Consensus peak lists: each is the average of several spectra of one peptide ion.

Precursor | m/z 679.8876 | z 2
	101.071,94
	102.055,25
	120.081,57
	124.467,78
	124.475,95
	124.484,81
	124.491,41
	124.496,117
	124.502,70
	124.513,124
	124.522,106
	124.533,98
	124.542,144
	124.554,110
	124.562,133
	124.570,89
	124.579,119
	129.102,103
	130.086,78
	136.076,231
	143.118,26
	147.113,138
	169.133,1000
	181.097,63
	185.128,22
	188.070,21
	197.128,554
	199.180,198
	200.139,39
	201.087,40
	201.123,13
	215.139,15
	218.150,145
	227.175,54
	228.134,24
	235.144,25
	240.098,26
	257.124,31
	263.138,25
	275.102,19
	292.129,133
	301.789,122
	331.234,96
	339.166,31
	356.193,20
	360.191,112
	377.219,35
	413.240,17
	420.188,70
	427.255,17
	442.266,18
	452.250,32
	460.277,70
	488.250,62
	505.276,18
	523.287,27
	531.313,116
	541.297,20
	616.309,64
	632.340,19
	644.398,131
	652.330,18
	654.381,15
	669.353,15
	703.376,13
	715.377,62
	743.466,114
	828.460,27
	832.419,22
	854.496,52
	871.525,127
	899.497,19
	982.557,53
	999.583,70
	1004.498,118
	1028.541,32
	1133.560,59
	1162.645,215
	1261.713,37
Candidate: PVYQQVLAELAK
Certainty: 99%
Lower-ranked matches: none in contention
Bond coverage: 11 of 11
Source protein: 5-methyltetrahydropteroyltriglutamate--homocysteine methyltransferase (metE, P25665)
Position in protein: 189-200
Interpreted peaks: immonium Q = 101.071, immonium E = 102.055, y1-H2O = 129.102, y1-NH3 = 130.086, immonium Y = 136.076, y1 = 147.113, a2 = 169.133, int LA = 185.128, b2 = 197.128, y2-H2O = 200.139, int AE = 201.087, y2-NH3 = 201.123, y2 = 218.150, int QV = 228.134, int VY-CO = 235.144, int QQ = 257.124, int VY = 263.138, int YQ = 292.129, y3 = 331.234, int QQV = 356.193, b3 = 360.191, int VLAE = 413.240, int YQQ = 420.188, int LAEL = 427.255, y4-H2O = 442.266, y4 = 460.277, b4 = 488.250, y5 = 531.313, b5 = 616.309, y6 = 644.398, b6 = 715.377, y7 = 743.466, b7 = 828.460, y8-NH3 = 854.496, y8 = 871.525, b8 = 899.497, y9-NH3 = 982.557, y9 = 999.583, b9 = 1028.541, y10 = 1162.645, y11 = 1261.713

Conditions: Source species: Escherichia coli. Ions fragmented via HCD.